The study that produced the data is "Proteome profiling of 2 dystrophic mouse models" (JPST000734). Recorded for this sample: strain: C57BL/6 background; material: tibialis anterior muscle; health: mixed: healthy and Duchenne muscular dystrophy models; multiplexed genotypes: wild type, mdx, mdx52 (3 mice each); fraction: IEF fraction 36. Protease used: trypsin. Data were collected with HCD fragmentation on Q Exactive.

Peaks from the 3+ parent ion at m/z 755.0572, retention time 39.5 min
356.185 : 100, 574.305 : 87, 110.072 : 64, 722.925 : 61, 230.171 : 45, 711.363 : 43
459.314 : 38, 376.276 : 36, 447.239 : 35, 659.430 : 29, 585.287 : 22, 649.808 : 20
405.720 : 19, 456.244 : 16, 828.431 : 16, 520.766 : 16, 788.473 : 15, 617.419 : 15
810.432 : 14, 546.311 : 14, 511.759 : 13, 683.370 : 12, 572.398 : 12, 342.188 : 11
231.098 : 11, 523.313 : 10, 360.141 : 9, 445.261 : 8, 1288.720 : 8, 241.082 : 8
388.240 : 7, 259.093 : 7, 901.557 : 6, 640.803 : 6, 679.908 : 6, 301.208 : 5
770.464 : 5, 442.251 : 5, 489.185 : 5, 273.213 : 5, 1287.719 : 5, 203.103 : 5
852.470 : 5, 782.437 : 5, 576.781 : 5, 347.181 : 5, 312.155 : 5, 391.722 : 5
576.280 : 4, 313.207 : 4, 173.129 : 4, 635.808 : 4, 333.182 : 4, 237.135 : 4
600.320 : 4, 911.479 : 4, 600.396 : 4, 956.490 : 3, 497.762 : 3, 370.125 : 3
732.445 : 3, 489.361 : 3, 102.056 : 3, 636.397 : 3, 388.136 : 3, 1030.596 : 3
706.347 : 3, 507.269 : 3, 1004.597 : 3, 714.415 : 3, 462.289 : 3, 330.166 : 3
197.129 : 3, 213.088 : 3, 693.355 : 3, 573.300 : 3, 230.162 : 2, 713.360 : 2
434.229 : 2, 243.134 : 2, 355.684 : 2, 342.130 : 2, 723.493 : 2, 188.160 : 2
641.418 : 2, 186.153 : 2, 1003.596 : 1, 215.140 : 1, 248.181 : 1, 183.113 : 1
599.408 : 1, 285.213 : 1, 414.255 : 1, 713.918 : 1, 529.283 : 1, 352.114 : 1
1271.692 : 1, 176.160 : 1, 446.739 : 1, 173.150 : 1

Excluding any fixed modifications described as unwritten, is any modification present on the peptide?
Yes, specifically a TMT 6/10/11-plex tag on the N-terminus, oxidation on M15 and a TMT 6/10/11-plex tag on K16.

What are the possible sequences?
[TMT6plex]-ASGEHVTEEEIESLM[Oxidation]K[TMT6plex]
Estimated probability: 99%

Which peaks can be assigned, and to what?
356.185 b_5^2 | 574.305 b_4 | 110.072 imm(H) | 230.171 whole tag | 711.363 b_5 | 459.314 y_2-CH4SO | 376.276 y_1 | 447.239 b_7-H2O^2 | 659.430 y_4-CH4SO | 585.287 b_9^2 | 649.808 b_10^2 | 405.720 b_6^2 | 456.244 b_7^2 | 520.766 b_8^2 | 788.473 y_5-CH4SO | 810.432 b_6 | 546.311 a_4 | 511.759 b_8-H2O^2 | 683.370 a_5 | 572.398 y_3-CH4SO | 231.098 internal TE | 523.313 y_2 | 360.141 internal TEE | 445.261 b_3 | 241.082 internal EE-H2O | 388.240 b_2 | 259.093 internal EE | 901.557 y_6-CH4SO | 640.803 b_10-H2O^2 | 301.208 b_1 | 489.185 internal TEEE | 273.213 a_1 | 203.103 internal TE-CO | 852.470 y_5 | 782.437 a_6 | 576.781 b_9-H2O^2 iso1 | 347.181 b_5-H2O^2 | 312.155 internal VTE-H2O | 576.280 b_9-H2O^2 | 237.135 internal HV | 911.479 b_7 | 370.125 internal EEE-H2O | 102.056 imm(E) | 636.397 y_3 | 388.136 internal EEE | 1030.596 y_7-CH4SO | 706.347 b_11^2 | 330.166 internal VTE | 213.088 internal TE-H2O | 693.355 b_5-H2O | 243.134 internal EI | 342.130 internal TEE-H2O | 215.140 internal EI-CO

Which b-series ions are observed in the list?
b1, b2, b3, b4, b5, b6, b7, b8, b9, b10 and b11.